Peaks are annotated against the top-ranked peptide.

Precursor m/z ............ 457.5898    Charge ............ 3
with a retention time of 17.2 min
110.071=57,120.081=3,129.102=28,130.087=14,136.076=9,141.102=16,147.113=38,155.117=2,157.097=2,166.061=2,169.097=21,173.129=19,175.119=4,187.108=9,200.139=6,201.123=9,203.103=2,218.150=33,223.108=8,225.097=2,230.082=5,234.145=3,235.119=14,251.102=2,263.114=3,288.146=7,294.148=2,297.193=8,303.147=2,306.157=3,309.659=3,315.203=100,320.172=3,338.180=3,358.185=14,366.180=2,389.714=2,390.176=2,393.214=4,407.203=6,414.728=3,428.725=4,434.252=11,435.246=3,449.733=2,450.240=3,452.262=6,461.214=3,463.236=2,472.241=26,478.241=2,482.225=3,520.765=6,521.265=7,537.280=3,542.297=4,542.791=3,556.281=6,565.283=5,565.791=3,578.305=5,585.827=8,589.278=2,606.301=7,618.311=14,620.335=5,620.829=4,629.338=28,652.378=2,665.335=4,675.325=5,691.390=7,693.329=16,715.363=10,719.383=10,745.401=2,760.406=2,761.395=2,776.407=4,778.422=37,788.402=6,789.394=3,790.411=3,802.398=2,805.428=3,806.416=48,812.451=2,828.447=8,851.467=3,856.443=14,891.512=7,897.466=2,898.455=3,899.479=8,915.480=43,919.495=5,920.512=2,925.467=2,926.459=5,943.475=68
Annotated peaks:
  147.113 y1
  218.150 y2
  315.203 y3
  452.262 y4
  652.378 y6
  851.467 y8
  585.827 y10^2+
  629.338 y11^2+
  201.123 b2
  719.383 b6
  806.416 b7
  919.495 b8
  129.102 y1-H2O
  130.087 y1-NH3
  200.139 y2-H2O
  297.193 y3-H2O
  434.252 y4-H2O
  620.335 y11-H2O^2+
  620.829 y11-NH3^2+
  788.402 b7-H2O
  789.394 b7-NH3
  173.129 a2
  691.390 a6
  778.422 a7
  141.102 PA-CO internal
  169.097 PA internal
  223.108 SY-CO internal
  235.119 HP internal
  251.102 SY internal
  306.157 HPA internal
  320.172 YR internal
  338.180 SIH internal
  407.203 SYR internal
  478.241 SYRA internal
  110.071 imm H
  136.076 imm Y
Possible sequences:
- ISYRAQSIHPAK | 99%
Elemental formula: C61H99N19O17
Matched intensity: 59%
Cleavages seen: 9 of 11
Residues whose order the peaks leave open: Y3-R4, A5-Q6

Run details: Conditions of this sample: run type: standard. The method of fragmentation was HCD. Material: synthetic peptides.